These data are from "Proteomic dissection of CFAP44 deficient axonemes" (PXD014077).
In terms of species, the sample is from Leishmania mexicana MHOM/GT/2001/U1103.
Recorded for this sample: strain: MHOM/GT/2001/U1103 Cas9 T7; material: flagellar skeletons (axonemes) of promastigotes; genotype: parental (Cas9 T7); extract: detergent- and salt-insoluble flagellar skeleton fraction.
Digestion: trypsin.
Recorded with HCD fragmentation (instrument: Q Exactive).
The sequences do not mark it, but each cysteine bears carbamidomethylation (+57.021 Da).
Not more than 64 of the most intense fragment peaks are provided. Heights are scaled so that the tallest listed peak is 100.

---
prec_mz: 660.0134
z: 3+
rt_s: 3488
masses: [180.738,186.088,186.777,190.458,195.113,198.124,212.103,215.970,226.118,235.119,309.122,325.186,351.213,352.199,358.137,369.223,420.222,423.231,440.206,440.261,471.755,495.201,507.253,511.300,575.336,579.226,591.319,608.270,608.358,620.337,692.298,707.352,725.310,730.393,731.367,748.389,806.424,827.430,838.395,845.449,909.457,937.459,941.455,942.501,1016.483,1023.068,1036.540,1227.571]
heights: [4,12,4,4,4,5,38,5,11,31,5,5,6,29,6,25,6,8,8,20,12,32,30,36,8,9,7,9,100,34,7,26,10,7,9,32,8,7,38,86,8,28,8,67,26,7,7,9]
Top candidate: MVPHMELVVPPQLSGSTR [0.99]
Modifications: none; Chemical formula: C86H144N24O25S2; Precursor mass error: +0.4 ppm; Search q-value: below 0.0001; Protein match: Phosphatidylinositol 4-phosphate 5-kinase (LMXM_05_1080, E9AKL5); Position in protein: 413-430; Protein's organism: Leishmania mexicana; Neutral mass: 1977.018 Da; Order taken from the database: M1-E6, G15-R18
Fragment ions: 195.113 internal PP | 198.124 internal PQ-CO | 226.118 internal PQ | 235.119 internal PH | 420.222 y4 | 423.231 y8++ | 471.755 y9++ | 495.201 internal PHME | 507.253 y5 | 620.337 y6 | 707.352 internal PHMELV | 725.310 b6 | 730.393 y7-H2O | 731.367 y7-NH3 | 748.389 y7 | 827.430 y8-H2O | 838.395 b7 | 845.449 y8 | 937.459 b8 | 942.501 y9 | 1036.540 b9